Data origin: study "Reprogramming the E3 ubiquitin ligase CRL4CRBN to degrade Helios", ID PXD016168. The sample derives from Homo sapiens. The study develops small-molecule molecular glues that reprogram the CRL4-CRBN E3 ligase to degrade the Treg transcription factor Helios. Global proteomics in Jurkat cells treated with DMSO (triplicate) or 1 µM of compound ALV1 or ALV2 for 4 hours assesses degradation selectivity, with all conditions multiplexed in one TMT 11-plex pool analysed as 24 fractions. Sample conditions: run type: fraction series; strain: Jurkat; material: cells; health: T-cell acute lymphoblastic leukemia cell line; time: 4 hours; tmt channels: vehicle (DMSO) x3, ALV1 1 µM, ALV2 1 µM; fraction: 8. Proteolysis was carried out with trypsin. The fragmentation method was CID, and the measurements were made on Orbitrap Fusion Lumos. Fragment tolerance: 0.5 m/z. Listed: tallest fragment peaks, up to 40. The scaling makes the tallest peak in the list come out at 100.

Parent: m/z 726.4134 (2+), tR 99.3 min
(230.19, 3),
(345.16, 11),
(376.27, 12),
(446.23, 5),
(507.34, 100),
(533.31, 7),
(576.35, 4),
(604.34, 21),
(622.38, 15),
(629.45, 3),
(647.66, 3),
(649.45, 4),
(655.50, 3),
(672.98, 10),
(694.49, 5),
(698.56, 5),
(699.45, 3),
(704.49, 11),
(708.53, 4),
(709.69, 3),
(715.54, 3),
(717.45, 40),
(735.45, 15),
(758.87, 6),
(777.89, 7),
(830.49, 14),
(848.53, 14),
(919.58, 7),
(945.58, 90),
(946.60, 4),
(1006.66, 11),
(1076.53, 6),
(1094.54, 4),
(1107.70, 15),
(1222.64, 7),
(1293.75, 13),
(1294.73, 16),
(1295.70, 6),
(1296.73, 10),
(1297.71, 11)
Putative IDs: {"[+229.1629]-DTSAILDMK[+229.1629]": 0.99}
Modifications: a TMT 6/10/11-plex tag on the N-terminus and a TMT 6/10/11-plex tag on K9
Intensity explained: 66%
Backbone bonds with an ion: 8 of 8
Protein: Diphthine methyltransferase (DPH7, Q9BTV6)
Position in protein: 87-95
Organism: Homo sapiens
Residues whose order the peaks leave open: none
Fragment matches:
* 345.16 = b1
* 376.27 = y1
* 446.23 = b2
* 507.34 = y2
* 533.31 = b3
* 576.35 = a4
* 604.34 = b4
* 622.38 = y3
* 735.45 = y4
* 830.49 = b6
* 848.53 = y5
* 919.58 = y6
* 945.58 = b7
* 946.60 = b7 13C
* 1006.66 = y7
* 1076.53 = b8
* 1107.70 = y8